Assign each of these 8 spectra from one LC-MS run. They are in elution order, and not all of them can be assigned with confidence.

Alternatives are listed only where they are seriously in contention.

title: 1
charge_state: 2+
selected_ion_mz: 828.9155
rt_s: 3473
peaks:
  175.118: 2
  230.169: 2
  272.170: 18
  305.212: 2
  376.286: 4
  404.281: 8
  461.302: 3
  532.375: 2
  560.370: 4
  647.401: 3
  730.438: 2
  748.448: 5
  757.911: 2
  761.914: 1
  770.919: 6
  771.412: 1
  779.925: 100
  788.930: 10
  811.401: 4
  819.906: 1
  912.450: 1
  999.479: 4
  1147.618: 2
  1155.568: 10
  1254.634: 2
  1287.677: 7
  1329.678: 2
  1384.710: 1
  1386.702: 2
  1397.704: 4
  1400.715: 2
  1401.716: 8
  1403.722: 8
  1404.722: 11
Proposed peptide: [+304.2071]-VGVSTPSSGAAS[+79.9663]PR
Posterior probability: 0.95
Also possible: -
Ions assigned: {"p-H3PO4++": 779.925, "y2": 272.170, "y13-H3PO4": 1155.568, "b1": 404.281, "b12-H3PO4": 1287.677, "b5": 748.448, "b3": 560.370, "y11-H3PO4": 999.479, "y9-H3PO4": 811.401, "a1": 376.286, "b4": 647.401, "b2": 461.302, "cleaved tag": 305.212, "b10": 1147.618, "b5-H2O": 730.438, "y1": 175.118, "a3": 532.375, "p-H2O++": 819.906, "y10-H3PO4": 912.450}

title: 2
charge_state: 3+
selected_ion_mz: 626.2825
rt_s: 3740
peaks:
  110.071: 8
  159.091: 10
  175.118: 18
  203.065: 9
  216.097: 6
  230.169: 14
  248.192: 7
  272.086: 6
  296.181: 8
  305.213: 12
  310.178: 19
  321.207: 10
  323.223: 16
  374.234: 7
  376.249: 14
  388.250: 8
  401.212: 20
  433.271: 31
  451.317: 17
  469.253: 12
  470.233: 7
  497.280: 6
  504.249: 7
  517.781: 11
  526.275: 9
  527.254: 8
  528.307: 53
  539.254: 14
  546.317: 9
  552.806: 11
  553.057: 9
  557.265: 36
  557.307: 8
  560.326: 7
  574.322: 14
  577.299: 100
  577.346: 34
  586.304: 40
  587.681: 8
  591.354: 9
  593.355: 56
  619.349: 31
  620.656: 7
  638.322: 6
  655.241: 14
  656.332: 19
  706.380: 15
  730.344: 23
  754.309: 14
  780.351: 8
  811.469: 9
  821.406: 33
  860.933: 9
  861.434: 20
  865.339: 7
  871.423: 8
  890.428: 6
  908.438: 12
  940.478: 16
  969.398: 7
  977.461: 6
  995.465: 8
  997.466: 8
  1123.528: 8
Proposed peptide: [+304.2071]-AGWSDSSQVSS[+79.9663]PER
Posterior probability: 0.98
Also possible: -
Ions assigned: {"y5-H3PO4": 557.265, "b5": 821.406, "b2": 433.271, "b3": 619.349, "y3": 401.212, "y6-H3PO4": 656.332, "y1": 175.118, "b4": 706.380, "y5": 655.241, "b1": 376.249, "y6": 754.309, "cleaved tag": 305.213, "b6": 908.438, "imm(W)": 159.091, "a3": 591.354, "b8": 1123.528, "y8-H3PO4": 871.423, "b7": 995.465, "y7-NH3": 865.339, "y4-H3PO4": 470.233, "y8": 969.398, "b6-H2O": 890.428, "b7-H2O": 977.461}

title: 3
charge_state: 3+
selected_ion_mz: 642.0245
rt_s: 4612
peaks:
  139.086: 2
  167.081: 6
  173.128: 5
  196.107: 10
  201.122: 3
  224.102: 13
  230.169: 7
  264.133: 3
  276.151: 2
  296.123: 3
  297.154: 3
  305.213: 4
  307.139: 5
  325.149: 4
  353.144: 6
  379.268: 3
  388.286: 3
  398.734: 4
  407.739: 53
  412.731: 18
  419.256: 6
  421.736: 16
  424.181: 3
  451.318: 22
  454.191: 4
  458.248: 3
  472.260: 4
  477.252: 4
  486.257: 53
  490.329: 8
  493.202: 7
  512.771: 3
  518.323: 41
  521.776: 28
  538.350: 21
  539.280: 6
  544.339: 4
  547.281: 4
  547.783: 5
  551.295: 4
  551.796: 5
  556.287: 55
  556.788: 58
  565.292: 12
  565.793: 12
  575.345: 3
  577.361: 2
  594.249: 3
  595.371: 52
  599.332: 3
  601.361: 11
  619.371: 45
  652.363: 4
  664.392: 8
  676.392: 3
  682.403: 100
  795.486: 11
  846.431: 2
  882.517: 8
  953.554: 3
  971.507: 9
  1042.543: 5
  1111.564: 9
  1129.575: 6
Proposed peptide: [+304.2071]-GGVTGS[-18.0106]PEASISGSK[+304.2071]
Posterior probability: 0.85
Also possible: -
Ions assigned: {"y4": 682.403, "y3": 595.371, "b4": 619.371, "b3": 518.323, "y1": 451.318, "y2": 538.350, "int. GS[-18.0106]P": 224.102, "b4-H2O": 601.361, "y5": 795.486, "b10-H2O": 1111.564, "b8": 971.507, "a3": 490.329, "y6": 882.517, "y4-H2O": 664.392, "b2": 419.256, "int. GS[-18.0106]PE": 353.144, "int. S[-18.0106]P": 167.081, "b10": 1129.575, "int. VT-CO": 173.128, "b9": 1042.543, "cleaved tag": 305.213, "int. TGS[-18.0106]P": 325.149, "int. VT": 201.122, "b5": 676.392, "int. S[-18.0106]PE": 296.123, "y7": 953.554, "int. S[-18.0106]P-CO": 139.086, "y3-H2O": 577.361}

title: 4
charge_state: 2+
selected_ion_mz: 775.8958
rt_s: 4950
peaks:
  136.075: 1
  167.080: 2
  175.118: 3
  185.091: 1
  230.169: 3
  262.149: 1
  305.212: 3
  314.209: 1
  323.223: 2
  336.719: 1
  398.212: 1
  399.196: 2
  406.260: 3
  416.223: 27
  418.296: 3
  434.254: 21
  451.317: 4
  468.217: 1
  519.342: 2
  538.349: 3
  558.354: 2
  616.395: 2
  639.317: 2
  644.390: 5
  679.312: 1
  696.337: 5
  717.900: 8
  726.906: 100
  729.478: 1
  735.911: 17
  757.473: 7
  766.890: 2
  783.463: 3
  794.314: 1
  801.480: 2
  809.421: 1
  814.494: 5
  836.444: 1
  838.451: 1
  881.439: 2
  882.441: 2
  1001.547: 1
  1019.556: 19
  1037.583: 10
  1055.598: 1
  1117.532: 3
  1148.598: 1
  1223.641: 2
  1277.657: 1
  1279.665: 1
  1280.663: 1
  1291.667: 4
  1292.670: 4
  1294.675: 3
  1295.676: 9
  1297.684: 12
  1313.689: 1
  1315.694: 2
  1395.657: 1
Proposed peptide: [+304.2071]-EPLLGPGS[+79.9663]PGSR
Posterior probability: 0.98
Also possible: -
Ions assigned: {"p-H3PO4++": 726.906, "y4": 416.223, "b1": 434.254, "y11-H3PO4": 1019.556, "b8-H3PO4": 1037.583, "b4": 757.473, "b3": 644.390, "b5": 814.494, "y8-H3PO4": 696.337, "cleaved tag": 305.212, "y1": 175.118, "a1": 406.260, "y11": 1117.532, "y7-H3PO4": 639.317, "y4-NH3": 399.196, "p-H2O++": 766.890, "a3": 616.395, "a4": 729.478, "y9-H3PO4": 809.421, "y2": 262.149, "y4-H2O": 398.212, "y8": 794.314}

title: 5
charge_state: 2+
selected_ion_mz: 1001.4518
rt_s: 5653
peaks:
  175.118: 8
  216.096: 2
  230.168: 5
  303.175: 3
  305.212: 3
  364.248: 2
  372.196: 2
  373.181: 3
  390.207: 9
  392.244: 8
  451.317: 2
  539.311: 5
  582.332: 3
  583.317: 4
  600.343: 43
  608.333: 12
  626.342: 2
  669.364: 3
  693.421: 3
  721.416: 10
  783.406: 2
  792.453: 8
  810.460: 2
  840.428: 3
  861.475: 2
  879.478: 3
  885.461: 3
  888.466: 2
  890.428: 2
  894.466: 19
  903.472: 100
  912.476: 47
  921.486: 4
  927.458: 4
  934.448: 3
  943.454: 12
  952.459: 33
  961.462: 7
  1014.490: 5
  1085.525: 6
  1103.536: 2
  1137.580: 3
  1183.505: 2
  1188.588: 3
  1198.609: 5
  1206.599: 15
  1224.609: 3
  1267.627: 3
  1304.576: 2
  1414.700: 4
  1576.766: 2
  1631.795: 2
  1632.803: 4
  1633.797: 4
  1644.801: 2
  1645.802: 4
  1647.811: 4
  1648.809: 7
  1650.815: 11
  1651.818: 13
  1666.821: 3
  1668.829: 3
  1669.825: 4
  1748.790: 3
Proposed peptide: [+304.2071]-SFS[+79.9663]LASSGNS[+79.9663]PISQR
Posterior probability: 0.98
Also possible: -
Ions assigned: {"y5": 600.343, "p-H3PO4++": 952.459, "b3-H3PO4": 608.333, "b4-H3PO4": 721.416, "y3": 390.207, "b1": 392.244, "y1": 175.118, "b5-H3PO4": 792.453, "y11-H3PO4": 1085.525, "y12-H3PO4": 1198.609, "y10-H3PO4": 1014.490, "b2": 539.311, "y9-H3PO4": 927.458, "y5-NH3": 583.317, "y8-H3PO4": 840.428, "y2": 303.175, "cleaved tag": 305.212, "b9-H3PO4": 1137.580, "y6-H3PO4": 669.364, "y3-NH3": 373.181, "y5-H2O": 582.332, "b6-H3PO4": 879.478, "y7-H3PO4": 783.406, "b5": 890.428, "a1": 364.248, "y3-H2O": 372.196, "y11": 1183.505, "b10-H3PO4": 1304.576}

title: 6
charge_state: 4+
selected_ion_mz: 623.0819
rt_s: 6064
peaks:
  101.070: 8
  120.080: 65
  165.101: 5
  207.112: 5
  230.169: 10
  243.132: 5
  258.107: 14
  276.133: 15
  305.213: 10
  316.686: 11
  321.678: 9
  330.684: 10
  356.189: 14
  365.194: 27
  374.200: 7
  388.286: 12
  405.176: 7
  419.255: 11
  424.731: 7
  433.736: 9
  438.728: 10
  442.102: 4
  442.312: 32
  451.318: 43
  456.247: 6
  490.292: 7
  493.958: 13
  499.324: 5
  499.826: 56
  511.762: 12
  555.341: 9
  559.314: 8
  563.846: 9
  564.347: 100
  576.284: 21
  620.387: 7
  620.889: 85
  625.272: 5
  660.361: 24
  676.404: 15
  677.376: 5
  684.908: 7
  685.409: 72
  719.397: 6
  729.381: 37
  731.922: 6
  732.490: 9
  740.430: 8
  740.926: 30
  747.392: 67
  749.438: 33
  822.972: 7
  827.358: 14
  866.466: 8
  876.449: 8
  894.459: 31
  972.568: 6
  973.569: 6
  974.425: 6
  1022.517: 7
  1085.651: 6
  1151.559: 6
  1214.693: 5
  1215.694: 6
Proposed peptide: [+304.2071]-NAS[+79.9663]TSFQELEDK[+304.2071]K[+304.2071]
Posterior probability: 0.90
Also possible: [+304.2071]-NAST[+79.9663]SFQELEDK[+304.2071]K[+304.2071] (confidence 0.05)
The doubt is over which residue is modified.
Ions assigned, assuming the first: {"y4++": 564.347, "y5++": 620.889, "y6++": 685.409, "b5-H3PO4": 747.392, "imm(F)": 120.080, "y3++": 499.826, "y1": 451.318, "y7++": 749.438, "y2++": 442.312, "b6-H3PO4": 894.459, "y7-NH3++": 740.926, "b4-H3PO4": 660.361, "y6-H2O++": 676.404, "int. FQ": 276.133, "b5-H2O": 827.358, "int. QE": 258.107, "b1": 419.255, "cleaved tag": 305.213, "y4-H2O++": 555.341, "y7-H2O++": 740.430, "b3-H3PO4": 559.314, "imm(Q)": 101.070, "b2": 490.292, "int. FQE": 405.176, "b7-H3PO4": 1022.517, "y8++": 822.972, "b8-H3PO4": 1151.559, "b6-H2O": 974.425, "int. EL": 243.132, "int. EDK[+304.2071]": 677.376}

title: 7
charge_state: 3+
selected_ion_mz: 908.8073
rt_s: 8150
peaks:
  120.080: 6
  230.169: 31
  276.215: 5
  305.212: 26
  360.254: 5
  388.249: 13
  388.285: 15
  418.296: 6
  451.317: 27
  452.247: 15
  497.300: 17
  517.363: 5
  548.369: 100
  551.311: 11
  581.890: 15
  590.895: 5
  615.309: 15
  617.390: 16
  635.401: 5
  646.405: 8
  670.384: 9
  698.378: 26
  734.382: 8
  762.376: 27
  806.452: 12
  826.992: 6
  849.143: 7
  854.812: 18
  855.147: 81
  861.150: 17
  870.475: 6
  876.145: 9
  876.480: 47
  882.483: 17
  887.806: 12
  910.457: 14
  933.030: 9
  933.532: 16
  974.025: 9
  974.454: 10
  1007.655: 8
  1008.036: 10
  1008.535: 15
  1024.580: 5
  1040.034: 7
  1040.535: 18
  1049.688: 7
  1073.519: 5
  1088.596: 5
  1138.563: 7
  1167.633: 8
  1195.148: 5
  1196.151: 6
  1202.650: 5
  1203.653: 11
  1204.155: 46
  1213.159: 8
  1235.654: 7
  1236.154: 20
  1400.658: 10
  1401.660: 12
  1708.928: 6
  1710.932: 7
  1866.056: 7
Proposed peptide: not identified

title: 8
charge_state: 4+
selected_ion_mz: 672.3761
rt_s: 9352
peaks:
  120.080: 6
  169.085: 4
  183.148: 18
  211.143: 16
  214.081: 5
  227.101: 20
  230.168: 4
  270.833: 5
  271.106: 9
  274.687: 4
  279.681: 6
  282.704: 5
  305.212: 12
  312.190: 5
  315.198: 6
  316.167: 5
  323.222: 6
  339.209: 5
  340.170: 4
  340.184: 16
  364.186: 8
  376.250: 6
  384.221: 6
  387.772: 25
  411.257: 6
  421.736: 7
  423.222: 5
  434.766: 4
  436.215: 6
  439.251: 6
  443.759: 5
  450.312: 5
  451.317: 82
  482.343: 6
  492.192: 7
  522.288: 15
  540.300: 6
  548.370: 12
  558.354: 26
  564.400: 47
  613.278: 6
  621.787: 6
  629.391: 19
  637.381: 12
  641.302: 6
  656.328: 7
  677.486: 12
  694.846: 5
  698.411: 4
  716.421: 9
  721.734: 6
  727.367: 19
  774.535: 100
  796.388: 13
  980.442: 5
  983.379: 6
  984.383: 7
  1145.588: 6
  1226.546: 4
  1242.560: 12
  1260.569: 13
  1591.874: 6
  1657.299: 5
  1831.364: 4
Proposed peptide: [+304.2071]-AS[+79.9663]LASSGSSQPELVTIPLIK[+304.2071]
Posterior probability: 0.90
Also possible: -
Ions assigned: {"y4": 774.535, "y1": 451.317, "y2": 564.400, "b3-H3PO4": 558.354, "y4++": 387.772, "int. PE": 227.101, "b4": 727.367, "b4-H3PO4": 629.391, "int. IP-CO": 183.148, "int. PEL": 340.184, "int. IP": 211.143, "b10": 1260.569, "b5-H2O": 796.388, "cleaved tag": 305.212, "y3": 677.486, "b10-H2O": 1242.560, "b5-H3PO4": 716.421, "b3": 656.328, "int. PELV": 439.251, "b1": 376.250, "int. VTIP": 411.257, "int. PELVT": 540.300, "int. TIP": 312.190, "y2++": 282.704}

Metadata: Phosphoproteomics runs (pSer/pThr/pTyr) of TMT-labelled multiplexed samples, acquired in several TMT batches, each fractionated before LC-MS. The sample: fraction: 6. The peptides come from proteins digested with trypsin. The fragmentation method was HCD.